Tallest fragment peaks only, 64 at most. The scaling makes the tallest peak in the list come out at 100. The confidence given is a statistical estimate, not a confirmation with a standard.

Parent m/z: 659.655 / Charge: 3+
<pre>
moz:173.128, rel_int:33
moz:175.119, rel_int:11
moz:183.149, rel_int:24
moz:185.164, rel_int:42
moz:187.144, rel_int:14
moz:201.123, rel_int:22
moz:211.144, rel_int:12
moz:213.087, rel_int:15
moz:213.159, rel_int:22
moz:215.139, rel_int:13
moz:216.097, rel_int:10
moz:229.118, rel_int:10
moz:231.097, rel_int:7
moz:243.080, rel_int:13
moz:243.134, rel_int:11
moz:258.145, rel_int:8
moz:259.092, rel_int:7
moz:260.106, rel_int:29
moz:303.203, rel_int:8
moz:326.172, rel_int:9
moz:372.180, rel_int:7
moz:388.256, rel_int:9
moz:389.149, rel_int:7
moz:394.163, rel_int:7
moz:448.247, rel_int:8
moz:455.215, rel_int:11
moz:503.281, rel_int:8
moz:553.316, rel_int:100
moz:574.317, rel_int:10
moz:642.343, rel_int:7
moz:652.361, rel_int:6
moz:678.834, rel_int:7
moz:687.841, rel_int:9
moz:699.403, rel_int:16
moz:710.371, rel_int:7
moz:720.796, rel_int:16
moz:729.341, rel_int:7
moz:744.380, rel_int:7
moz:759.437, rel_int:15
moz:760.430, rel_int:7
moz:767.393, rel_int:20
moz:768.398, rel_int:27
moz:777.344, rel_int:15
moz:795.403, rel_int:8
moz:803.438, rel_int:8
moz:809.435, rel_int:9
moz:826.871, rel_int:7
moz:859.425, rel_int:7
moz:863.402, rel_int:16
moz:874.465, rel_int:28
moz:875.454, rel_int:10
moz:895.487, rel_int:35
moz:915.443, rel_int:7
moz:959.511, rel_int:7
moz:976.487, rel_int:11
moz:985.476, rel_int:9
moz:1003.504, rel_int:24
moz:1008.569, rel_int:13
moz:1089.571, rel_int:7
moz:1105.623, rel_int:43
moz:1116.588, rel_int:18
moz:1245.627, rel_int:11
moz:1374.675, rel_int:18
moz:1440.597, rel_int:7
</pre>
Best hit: MQETIEELEDGKADLQK (99%)
Monoisotopic mass: 1975.9408 Da
Explained intensity: 24%
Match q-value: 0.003
Ion assignments: 243.080 b2-NH3, 258.145 y2-NH3, 260.106 b2, 388.256 y3, 389.149 b3, 503.281 y4, 574.317 y5, 678.834 y12-H2O 2+, 687.841 y12 2+, 744.380 y13 2+, 759.437 y7, 859.425 y15 2+, 874.465 y8, 1003.504 y9, 1116.588 y10, 1245.627 y11, 1374.675 y12

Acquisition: Experimental condition: organism: Dichocoenia stokesii; material: coral nubbin (tissue with skeleton). The sample was digested using trypsin. The instrument in this experiment was Orbitrap Fusion Lumos.